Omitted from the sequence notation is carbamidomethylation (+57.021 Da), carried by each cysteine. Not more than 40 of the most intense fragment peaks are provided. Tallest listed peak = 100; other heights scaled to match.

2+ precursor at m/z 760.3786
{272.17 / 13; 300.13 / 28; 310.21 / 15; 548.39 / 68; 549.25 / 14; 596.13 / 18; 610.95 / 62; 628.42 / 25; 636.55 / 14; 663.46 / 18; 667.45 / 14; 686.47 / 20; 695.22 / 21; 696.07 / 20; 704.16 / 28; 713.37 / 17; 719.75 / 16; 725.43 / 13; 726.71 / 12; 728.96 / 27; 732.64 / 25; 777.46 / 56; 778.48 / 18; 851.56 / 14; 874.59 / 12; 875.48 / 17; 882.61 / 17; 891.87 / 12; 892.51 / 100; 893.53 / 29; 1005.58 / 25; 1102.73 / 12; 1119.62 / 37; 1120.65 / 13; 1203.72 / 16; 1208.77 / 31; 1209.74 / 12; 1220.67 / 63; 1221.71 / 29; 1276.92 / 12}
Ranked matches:
1. IWTNIDNDGSKTR (confidence 0.99)
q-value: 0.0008; Neutral mass: 1518.743 Da
Fragment ions:
- 272.17: a2
- 300.13: b2
- 548.39: y5
- 549.25: y5 iso1
- 610.95: y11++
- 628.42: b5
- 663.46: y6
- 704.16: y12++
- 725.43: b6-H2O
- 777.46: y7
- 778.48: y7 iso1
- 875.48: y8-NH3
- 892.51: y8
- 893.53: y8 iso1
- 1005.58: y9
- 1119.62: y10
- 1120.65: y10 iso1
- 1203.72: y11-NH3
- 1220.67: y11
- 1221.71: y11 iso1

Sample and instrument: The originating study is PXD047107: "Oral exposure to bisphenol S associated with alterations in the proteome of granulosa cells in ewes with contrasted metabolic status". Sample source (organism): Ovis aries. The study examines how chronic oral bisphenol S exposure (0 or 50 µg/kg/day) affects the granulosa cell proteome of ewes on restricted or well-fed diets, in a 2x2 design with 4 pooled biological replicates per group. Conditions of this sample: strain: Ile-de-France; material: granulosa cells from preovulatory follicles; fraction: gel band 2. For digestion, trypsin was used. Measurements were performed with LTQ Orbitrap Velos as the instrument. MS2 resolution: low (0.5 m/z tolerance).